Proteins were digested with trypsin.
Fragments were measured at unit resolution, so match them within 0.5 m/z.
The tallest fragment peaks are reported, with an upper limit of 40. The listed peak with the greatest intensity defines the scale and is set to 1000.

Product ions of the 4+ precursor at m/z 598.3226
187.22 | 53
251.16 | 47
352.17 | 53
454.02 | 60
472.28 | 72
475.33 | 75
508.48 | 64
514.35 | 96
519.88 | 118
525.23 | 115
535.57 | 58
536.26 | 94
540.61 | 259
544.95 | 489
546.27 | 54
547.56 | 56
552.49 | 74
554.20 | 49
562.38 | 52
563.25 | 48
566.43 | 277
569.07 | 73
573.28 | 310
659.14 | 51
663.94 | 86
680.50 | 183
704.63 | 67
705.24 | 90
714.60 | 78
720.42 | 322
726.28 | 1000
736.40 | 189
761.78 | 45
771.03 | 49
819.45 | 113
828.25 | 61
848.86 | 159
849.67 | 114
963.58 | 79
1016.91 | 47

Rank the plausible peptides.
TIHLTKPTKEEM[+15.9949]DNYTLVLK
Match probability: 99%

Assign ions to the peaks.
187.22 = a2, 352.17 = b3, 472.28 = y4, 514.35 = b13 3+, 573.28 = y5, 680.50 = y17 3+, 726.28 = y18 3+, 736.40 = y6, 761.78 = b13-H2O 2+, 771.03 = b13 2+, 848.86 = y14 2+, 963.58 = y16 2+

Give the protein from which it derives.
Putative Xaa-Pro aminopeptidase FRA1 (FRA1, Q07825), residues 566 to 585.